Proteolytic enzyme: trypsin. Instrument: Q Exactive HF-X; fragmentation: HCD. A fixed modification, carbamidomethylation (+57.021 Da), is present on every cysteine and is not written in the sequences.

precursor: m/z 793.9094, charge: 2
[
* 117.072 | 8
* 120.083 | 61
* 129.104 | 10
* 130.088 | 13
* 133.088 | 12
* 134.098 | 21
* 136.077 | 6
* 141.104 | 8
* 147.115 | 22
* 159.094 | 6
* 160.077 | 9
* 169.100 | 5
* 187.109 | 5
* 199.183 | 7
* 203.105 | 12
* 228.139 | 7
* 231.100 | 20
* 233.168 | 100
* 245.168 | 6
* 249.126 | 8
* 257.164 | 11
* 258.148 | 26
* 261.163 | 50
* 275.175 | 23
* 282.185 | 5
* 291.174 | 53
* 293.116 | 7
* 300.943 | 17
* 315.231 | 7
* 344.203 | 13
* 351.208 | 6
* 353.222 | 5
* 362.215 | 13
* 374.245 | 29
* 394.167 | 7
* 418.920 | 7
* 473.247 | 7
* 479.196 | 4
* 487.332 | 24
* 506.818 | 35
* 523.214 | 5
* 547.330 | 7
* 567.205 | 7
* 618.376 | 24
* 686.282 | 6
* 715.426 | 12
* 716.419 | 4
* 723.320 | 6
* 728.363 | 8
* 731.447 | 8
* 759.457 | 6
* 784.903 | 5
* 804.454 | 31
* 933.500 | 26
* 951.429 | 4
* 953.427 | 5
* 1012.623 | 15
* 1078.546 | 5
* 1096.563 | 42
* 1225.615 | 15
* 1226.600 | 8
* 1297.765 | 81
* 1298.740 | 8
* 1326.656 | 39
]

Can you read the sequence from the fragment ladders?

Taking the precursor at m/z 793.9094 with its charge of 2+, we get a neutral mass of 1585.804 Da.

y ladder (C-terminus first), start = water + proton (19.018):
y1 147.115: +128.097 = K
y2 275.175: +128.060 = Q
y3 374.245: +99.070 = V
y4 487.332: +113.087 = L/I
y5 618.376: +131.044 = M
y6 804.454: +186.078 = W
y7 933.500: +129.046 = E
y8 1096.563: +163.063 = Y
y9 1225.615: +129.052 = E
y10 1326.656: +101.041 = T
Mass difference, last y ion to MH+: 260.16 = a mass that would fit F + L/I

For the b series, read from the N-terminus and start from a proton (1.007):
b2 261.163: +260.156 = a mass that would fit F + L/I
b3 362.215: +101.052 = T

The steps fix [260.156]TEYEWMLVQK, where a mass stands for residues that they leave open. L is written for L/I.

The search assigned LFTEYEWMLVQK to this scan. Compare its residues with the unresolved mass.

- LF: calculated 260.152, observed 260.156
Calculated mass 1585.785 Da; observed 1585.804 Da.

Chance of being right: 99%
Matched peaks: 233.168 [a2] | 120.083 [immonium F] | 261.163 [b2] | 1096.563 [y8] | 1326.656 [y10] | 804.454 [y6] | 374.245 [y3] | 258.148 [y2-NH3] | 933.500 [y7] | 618.376 [y5] | 487.332 [y4] | 275.175 [y2] | 147.115 [y1] | 231.100 [int(TE)] | 1225.615 [y9] | 344.203 [b3-H2O] | 130.088 [y1-NH3] | 362.215 [b3] | 203.105 [int(TE-CO)] | 257.164 [y2-H2O] | 129.104 [y1-H2O] | 728.363 [y11-H2O++] | 249.126 [int(FT)] | 293.116 [int(EY)] | 228.139 [int(VQ)] | 394.167 [int(TEY)] | 473.247 [b4-H2O] | 159.094 [immonium W] | 136.077 [immonium Y] | 784.903 [precursor-H2O++] | 523.214 [int(TEYE)] | 1078.546 [y8-H2O] | 951.429 [b7-H2O] | 479.196 [int(YEW)]